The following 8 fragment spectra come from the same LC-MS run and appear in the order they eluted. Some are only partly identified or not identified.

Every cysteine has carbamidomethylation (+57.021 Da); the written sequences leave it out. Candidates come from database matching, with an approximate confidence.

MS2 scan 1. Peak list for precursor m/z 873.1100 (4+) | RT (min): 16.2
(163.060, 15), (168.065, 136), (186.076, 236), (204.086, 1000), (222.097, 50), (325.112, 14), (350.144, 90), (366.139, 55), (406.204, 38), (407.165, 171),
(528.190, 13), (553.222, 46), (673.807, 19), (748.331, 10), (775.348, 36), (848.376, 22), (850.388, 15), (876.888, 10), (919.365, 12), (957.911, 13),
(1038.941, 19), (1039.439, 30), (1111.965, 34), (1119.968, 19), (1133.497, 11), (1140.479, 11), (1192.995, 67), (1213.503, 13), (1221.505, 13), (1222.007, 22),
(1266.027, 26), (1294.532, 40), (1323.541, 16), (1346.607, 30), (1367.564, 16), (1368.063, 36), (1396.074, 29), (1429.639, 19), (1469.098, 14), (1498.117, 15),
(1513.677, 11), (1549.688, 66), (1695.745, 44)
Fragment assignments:
mz,ion
168.065,HexNAc-2H2O
186.076,HexNAc-H2O
204.086,HexNAc
366.139,HexHexNAc
406.204,y4
528.190,Hex2HexNAc
673.807,Y0 2+
775.348,Y1 2+
848.376,Y1+Fuc 2+
876.888,Y2 2+
919.365,y8
957.911,Y3 2+
1038.941,Y4 2+
1039.439,Y4 2+ isotope
1119.968,Y5 2+
1133.497,y10
1346.607,Y0
1549.688,Y1
1695.745,Y1+Fuc
Assignment: NVTLHCTDGSSR plus an N-glycan near 2143 Da; its composition is open - fairly confident

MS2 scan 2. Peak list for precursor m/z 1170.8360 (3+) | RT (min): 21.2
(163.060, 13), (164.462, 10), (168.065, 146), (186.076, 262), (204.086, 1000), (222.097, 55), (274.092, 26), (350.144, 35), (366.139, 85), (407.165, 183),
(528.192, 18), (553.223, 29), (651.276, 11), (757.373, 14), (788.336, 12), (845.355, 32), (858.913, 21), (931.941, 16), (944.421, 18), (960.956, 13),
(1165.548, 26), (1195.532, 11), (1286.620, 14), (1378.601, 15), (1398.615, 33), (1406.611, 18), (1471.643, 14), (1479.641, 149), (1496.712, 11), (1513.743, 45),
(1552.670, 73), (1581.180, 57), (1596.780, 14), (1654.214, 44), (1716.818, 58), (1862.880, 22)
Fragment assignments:
mz,ion
168.065,HexNAc-2H2O
186.076,HexNAc-H2O
204.086,HexNAc
366.139,HexHexNAc
528.192,Hex2HexNAc
651.276,y6
757.373,Y0 2+
788.336,y7
845.355,y8
858.913,Y1 2+
931.941,Y1+Fuc 2+
944.421,y9
1286.620,y12
1513.743,Y0
1716.818,Y1
1862.880,Y1+Fuc
Assignment: NITQIVGHSGCEAK carrying about 1997 Da of N-glycan of unsettled composition - fairly confident

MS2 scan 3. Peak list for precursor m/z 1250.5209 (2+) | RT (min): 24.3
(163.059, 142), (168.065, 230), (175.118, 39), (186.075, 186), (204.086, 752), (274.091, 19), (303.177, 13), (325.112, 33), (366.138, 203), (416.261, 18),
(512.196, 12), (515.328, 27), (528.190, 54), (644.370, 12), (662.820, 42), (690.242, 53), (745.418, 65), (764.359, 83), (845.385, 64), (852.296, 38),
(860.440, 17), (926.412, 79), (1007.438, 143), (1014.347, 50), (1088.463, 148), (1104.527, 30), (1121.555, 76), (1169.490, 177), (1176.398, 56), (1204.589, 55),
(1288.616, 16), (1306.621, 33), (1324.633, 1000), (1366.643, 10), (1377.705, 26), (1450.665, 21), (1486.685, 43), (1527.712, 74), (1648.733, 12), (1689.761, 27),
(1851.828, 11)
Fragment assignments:
mz,ion
168.065,HexNAc-2H2O
175.118,y1
186.075,HexNAc-H2O
204.086,HexNAc
303.177,y2
366.138,HexHexNAc
416.261,y3
515.328,y4
528.190,Hex2HexNAc
644.370,y5
662.820,Y1 2+
745.418,y6
764.359,Y2 2+
845.385,Y3 2+
860.440,y7
926.412,Y4 2+
1007.438,Y5 2+
1121.555,Y0
1324.633,Y1
1527.712,Y2
1689.761,Y3
1851.828,Y4
Assignment: FNDTEVLQR with an N-glycan of about 1378 Da, composition not settled - fairly confident

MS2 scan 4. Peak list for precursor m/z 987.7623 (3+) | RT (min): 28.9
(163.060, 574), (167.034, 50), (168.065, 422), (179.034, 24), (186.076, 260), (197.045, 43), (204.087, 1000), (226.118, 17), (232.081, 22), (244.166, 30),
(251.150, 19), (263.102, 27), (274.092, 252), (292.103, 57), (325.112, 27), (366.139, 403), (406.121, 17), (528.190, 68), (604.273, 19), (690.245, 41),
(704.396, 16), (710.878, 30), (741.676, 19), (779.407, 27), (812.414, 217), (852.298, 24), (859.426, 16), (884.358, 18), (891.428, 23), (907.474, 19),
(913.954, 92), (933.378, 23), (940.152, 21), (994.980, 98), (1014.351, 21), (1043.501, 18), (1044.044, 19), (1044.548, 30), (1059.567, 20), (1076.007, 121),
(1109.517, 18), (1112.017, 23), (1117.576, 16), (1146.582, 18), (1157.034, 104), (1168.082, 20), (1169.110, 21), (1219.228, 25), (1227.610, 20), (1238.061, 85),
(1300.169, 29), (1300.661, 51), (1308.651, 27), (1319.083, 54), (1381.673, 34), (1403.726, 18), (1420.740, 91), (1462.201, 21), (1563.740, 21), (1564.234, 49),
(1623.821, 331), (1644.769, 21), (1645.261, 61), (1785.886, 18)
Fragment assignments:
mz,ion
168.065,HexNAc-2H2O
186.076,HexNAc-H2O
204.087,HexNAc
263.102,b2
366.139,HexHexNAc
528.190,Hex2HexNAc
604.273,b5
704.396,y6
710.878,Y0 2+
812.414,Y1 2+
913.954,Y2 2+
994.980,Y3 2+
1059.567,y9
1076.007,Y4 2+
1157.034,Y5 2+
1420.740,Y0
1623.821,Y1
Assignment: FDVNQLQNTTIK with an N-glycan of about 1541 Da, composition not settled - fairly confident

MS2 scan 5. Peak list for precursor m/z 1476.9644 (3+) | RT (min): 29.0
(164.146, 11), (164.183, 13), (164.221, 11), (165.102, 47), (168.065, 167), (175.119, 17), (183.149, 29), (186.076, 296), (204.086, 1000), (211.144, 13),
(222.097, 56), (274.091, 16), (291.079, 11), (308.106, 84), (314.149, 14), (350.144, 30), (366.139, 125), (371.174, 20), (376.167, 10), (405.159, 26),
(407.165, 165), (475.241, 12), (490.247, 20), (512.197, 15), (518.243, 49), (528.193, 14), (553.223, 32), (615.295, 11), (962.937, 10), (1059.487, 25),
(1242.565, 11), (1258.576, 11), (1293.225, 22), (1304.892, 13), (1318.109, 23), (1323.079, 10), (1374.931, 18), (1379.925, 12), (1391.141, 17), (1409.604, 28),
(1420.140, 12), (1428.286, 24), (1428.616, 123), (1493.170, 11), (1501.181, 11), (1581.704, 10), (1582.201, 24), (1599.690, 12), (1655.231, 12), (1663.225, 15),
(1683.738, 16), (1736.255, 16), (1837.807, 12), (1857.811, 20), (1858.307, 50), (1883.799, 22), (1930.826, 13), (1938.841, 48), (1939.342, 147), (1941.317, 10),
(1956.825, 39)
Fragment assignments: no ion series assigned
Assignment: no peptide assigned

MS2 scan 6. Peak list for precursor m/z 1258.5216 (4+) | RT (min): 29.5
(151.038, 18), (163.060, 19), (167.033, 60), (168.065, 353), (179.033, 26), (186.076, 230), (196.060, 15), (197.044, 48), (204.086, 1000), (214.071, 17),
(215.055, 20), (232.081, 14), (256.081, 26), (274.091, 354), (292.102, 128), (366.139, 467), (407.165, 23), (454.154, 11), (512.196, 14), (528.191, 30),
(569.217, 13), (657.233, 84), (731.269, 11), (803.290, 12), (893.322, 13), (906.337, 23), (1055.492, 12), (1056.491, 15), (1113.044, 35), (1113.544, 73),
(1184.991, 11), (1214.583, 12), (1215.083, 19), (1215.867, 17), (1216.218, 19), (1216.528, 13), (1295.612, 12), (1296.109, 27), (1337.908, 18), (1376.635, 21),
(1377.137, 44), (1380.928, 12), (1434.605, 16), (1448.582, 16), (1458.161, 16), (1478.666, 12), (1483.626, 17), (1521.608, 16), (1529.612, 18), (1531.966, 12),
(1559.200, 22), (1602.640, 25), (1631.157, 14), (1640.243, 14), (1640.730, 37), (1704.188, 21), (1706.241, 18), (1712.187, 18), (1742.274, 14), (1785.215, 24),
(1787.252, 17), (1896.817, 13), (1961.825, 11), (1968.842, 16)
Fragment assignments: no ion series assigned
Assignment: not identified

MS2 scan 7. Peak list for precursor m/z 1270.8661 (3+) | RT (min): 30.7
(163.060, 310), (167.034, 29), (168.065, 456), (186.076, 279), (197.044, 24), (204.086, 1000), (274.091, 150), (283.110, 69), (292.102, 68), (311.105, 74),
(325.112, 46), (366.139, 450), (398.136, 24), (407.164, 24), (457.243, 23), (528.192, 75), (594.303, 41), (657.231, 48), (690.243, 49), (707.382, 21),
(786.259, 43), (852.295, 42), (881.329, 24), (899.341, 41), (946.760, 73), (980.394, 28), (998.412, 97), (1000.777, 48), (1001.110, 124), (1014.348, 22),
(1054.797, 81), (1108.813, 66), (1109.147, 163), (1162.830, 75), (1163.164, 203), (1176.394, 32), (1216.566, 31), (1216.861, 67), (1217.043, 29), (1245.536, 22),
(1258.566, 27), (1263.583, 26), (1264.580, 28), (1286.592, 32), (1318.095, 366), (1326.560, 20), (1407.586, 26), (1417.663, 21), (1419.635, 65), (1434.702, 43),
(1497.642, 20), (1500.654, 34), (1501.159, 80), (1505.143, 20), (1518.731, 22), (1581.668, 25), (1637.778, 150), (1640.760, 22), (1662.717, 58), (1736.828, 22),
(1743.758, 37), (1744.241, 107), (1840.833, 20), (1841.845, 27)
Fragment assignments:
mz,ion
168.065,HexNAc-2H2O
186.076,HexNAc-H2O
204.086,HexNAc
283.110,a2
311.105,b2
366.139,HexHexNAc
398.136,b3
457.243,y3
528.192,Hex2HexNAc
594.303,y4
707.382,y5
786.259,b7
881.329,b8-H2O
899.341,b8
946.760,Y2 3+
980.394,b9-H2O
998.412,b9
1000.777,Y3 3+
1001.110,Y3 3+ isotope
1054.797,Y4 3+
1108.813,Y5 3+
1109.147,Y5 3+ isotope
1318.095,Y1 2+
1417.663,y12-NH3
1419.635,Y2 2+
1434.702,y12
1500.654,Y3 2+
1501.159,Y3 2+ isotope
1662.717,Y5 2+
Assignment: M(+15.99)YSEGSDIVPQSNETALHYFK plus an N-glycan near 1378 Da; its composition is open - fairly confident

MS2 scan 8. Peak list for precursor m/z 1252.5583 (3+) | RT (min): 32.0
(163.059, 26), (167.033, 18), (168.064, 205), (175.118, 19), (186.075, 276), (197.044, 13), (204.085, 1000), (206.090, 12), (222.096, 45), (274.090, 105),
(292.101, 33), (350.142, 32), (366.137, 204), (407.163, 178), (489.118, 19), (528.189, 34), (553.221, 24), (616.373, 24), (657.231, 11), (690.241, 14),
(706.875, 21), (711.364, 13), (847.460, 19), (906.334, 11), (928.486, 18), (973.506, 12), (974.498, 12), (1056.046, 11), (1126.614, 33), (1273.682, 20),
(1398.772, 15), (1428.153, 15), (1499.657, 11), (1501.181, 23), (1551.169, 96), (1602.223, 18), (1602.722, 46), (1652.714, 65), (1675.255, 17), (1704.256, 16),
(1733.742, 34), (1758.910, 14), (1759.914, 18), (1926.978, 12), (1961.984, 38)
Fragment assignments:
mz,ion
168.064,HexNAc-2H2O
175.118,y1
186.075,HexNAc-H2O
204.085,HexNAc
274.090,NeuAc-H2O
292.101,NeuAc
366.137,HexHexNAc
528.189,Hex2HexNAc
616.373,y5
657.231,HexHexNAcNeuAc
1126.614,y11
1273.682,y12
1758.910,Y0
1759.914,Y0 isotope
1961.984,Y1
Assignment: N(+1995.73)GSGAVFPVAGADVQTLR selected as M+1 - fairly confident
Modified residues: an N-glycan of composition HexNAc6Hex3NeuAc1 on N1
Chemical formula: C153H248N30O78
Share of listed intensity explained: 70%
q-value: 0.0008

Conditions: Tissue samples come in paired C and N pieces from nine donors (G2–G10), possibly cancer and adjacent normal tissue. Plasma and RB samples were processed in triplicate with additional pretreatment variants (SMSC, RPR). The peptides come from proteins digested with trypsin. For these spectra the fragmentation method was HCD.